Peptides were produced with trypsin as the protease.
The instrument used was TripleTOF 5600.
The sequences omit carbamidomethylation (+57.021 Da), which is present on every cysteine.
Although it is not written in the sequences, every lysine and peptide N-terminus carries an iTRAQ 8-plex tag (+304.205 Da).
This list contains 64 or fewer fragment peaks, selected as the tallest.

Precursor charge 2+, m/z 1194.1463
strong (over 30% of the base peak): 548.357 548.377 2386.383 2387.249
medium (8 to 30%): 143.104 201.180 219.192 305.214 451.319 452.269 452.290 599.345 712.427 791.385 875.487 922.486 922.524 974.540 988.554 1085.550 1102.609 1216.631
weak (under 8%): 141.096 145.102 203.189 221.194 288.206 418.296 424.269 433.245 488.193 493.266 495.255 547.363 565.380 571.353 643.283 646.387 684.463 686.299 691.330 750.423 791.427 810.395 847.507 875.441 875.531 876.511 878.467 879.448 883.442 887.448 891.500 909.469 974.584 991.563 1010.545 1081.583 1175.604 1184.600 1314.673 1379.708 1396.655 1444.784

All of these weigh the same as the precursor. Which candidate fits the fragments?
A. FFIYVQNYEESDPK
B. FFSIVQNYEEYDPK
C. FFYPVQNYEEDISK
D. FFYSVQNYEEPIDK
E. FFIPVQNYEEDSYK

Option A. Count the b and y ions that match: 8 for A, 3 for B, 2 for C, 2 for D and 3 for E.

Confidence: very strong, 99%
Assigned peaks:
- 451.319: y1
- 548.377: y2
- 750.423: y4
- 879.448: y5
- 452.269: b1
- 599.345: b2
- 712.427: b3
- 875.487: b4
- 974.540: b5
- 1102.609: b6
- 1216.631: b7
- 1379.708: b8
- 1396.655: y9-17
- 571.353: a2